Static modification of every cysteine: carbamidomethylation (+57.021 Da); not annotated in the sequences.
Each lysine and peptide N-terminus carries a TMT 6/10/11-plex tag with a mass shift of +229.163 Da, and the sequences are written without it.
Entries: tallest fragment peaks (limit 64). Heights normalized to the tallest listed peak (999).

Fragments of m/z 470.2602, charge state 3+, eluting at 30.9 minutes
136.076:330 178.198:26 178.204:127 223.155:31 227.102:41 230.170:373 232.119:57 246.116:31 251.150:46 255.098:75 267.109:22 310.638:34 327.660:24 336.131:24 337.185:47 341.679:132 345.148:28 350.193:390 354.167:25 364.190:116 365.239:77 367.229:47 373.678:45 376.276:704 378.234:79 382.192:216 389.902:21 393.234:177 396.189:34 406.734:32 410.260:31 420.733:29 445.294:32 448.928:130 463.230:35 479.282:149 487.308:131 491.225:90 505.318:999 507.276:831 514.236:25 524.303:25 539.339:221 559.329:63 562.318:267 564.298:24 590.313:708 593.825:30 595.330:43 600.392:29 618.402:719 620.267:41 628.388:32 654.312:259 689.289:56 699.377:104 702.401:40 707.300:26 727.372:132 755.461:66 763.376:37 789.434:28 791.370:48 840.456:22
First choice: YNM[Oxidation]HLEK
Confidence in the match: near certain
Modified residues: oxidation on M3 | Molecular formula: C57[13C]8H103N13[15N]2O17S | Monoisotopic mass: 1407.7586 Da | Explained intensity: 69% | Measured neutral mass: 1407.759 Da | Residues whose order the peaks leave open: none
Annotation: Y immonium (136.076); internal-HL-CO (223.155); intact tag (230.170); internal-HL (251.150); a(1) (365.239); y(1) (376.276); y(4)++ (378.234); b(1) (393.234); b(4)++ (396.189); parent-CH4SO+++ (448.928); a(2) (479.282); y(2)-H2O (487.308); y(2) (505.318); b(2) (507.276); b(3)-CH4SO (590.313); y(3)-H2O (600.392); y(3) (618.402); b(3) (654.312); b(4)-CH4SO (727.372); y(4) (755.461); a(4) (763.376); b(4) (791.370); b(5)-CH4SO (840.456)

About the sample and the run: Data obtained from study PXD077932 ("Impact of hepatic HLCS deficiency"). Derived from Mus musculus. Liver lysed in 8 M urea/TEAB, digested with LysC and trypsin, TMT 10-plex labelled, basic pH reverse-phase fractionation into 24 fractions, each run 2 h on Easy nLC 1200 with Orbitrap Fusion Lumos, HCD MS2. Sample details: run type: fraction series; material: liver; genotype: Hlcs floxed; time: 24 h fasted; tmt mix: eGFP-injected control and iCre-injected Hlcs liver knockout; fraction: 6. The digest was prepared with trypsin. The instrument was Orbitrap Fusion Lumos, and the fragmentation method was HCD.